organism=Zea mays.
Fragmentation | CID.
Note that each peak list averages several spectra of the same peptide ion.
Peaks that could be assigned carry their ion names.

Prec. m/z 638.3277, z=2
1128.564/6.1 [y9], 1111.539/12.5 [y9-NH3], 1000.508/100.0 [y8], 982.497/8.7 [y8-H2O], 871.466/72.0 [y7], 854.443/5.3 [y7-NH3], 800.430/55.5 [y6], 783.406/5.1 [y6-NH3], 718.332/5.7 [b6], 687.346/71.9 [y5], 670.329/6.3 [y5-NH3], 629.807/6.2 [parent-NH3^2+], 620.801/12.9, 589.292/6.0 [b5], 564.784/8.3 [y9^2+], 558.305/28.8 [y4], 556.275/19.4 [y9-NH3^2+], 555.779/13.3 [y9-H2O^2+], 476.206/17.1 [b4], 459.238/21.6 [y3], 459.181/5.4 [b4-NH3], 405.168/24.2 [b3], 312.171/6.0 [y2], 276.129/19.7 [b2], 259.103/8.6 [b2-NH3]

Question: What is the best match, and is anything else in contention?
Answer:
1. FQEAIEVFHR (99%)

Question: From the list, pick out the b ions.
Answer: b2, b3, b4, b5 and b6.

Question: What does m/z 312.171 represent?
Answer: m/z 312.171: y2, the last 2 residues (HR), charge 1+.